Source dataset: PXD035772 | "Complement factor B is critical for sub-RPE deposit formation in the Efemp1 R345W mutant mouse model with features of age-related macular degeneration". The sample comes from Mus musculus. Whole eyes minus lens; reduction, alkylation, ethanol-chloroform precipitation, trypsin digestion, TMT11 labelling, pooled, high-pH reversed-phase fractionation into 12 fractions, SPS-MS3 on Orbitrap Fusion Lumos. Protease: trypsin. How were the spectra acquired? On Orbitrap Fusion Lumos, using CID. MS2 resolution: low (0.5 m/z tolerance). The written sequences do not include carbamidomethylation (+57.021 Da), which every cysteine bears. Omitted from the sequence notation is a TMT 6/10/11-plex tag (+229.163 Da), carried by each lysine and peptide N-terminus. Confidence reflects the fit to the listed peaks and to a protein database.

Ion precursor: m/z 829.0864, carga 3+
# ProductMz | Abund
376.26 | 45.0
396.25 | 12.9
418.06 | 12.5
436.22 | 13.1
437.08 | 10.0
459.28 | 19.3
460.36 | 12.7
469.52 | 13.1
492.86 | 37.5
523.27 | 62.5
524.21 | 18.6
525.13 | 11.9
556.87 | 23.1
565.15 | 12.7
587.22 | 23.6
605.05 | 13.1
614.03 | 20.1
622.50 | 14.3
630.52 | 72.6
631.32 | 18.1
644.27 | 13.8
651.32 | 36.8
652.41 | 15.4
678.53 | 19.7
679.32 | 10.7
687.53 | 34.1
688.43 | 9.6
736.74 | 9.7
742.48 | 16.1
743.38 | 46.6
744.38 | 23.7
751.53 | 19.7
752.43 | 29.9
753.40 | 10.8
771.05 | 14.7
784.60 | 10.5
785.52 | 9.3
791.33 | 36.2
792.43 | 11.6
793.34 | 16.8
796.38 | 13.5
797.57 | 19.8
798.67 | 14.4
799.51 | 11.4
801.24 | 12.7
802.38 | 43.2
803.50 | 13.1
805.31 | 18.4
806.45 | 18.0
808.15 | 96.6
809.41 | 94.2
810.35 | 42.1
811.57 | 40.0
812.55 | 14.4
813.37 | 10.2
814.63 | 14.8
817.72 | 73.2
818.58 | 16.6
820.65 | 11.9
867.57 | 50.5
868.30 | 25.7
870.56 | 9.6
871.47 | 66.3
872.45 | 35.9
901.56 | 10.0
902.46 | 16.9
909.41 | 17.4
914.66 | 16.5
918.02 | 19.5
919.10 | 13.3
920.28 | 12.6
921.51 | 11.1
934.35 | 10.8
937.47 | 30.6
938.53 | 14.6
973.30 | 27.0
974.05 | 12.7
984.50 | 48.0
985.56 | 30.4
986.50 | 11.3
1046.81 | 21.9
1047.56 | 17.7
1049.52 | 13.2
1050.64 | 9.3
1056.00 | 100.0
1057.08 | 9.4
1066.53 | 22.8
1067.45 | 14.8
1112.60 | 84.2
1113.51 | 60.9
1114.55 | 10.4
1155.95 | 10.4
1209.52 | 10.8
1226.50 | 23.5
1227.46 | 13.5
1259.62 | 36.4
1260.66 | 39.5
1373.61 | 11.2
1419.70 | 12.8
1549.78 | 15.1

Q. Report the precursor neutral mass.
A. 2484.237 Da, the result of (m/z minus 1.00728) times 3.

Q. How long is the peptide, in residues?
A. It has 17 residues.

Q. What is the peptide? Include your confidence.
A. ELDGVQLQFCEQGTQM[Oxidation]K (secure, 99%)

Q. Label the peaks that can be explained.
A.
y11++ 808.15
y5 809.41
b8 1112.60
b9++ 630.52
b6 871.47
y2 523.27
b8 iso1 1113.51
b13++ 867.57
b7 984.50
b5 743.38
y1 376.26
y5 iso1 810.35
y3 651.32
b9 1259.62
b6 iso1 872.45
y9++ 687.53
y6 937.47
b7 iso1 985.56
y4 752.43
b5 iso1 744.38
b3 587.22
y8 1226.50
b8++ 556.87
y7 1066.53
y8++ 614.03
y10++ 751.53
b14++ 918.02
y2 iso1 524.21
y3 iso1 652.41
y7 iso1 1067.45
y6 iso1 938.53
b4 644.27
y8 iso1 1227.46
y7-NH3 1049.52
b10 1419.70
y9 1373.61
y4 iso1 753.40
y8-NH3 1209.52
y7-NH3 iso1 1050.64